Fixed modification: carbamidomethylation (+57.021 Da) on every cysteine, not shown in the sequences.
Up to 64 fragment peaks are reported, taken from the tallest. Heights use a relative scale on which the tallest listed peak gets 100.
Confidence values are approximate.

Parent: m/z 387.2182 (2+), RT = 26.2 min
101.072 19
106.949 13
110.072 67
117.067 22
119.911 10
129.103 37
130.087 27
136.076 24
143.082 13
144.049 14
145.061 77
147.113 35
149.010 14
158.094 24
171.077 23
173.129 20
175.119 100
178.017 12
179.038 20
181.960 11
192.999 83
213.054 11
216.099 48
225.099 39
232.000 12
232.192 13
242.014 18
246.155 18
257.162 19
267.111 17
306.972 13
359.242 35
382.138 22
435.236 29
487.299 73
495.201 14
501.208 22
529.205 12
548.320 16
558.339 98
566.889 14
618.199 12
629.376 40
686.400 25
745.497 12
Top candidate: SGAAQLAR, 99%
Monoisotopic mass: 772.4192 Da; Explained intensity: 46%; Bond coverage: 7 of 7; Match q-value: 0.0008
Annotation: 101.072 immonium Q; 117.067 a2; 143.082 AA internal; 145.061 b2; 158.094 y1-NH3; 175.119 y1; 216.099 b3; 246.155 y2; 359.242 y3; 487.299 y4; 558.339 y5; 629.376 y6; 686.400 y7

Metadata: The digest was prepared with trypsin. These are HCD spectra acquired on Q Exactive.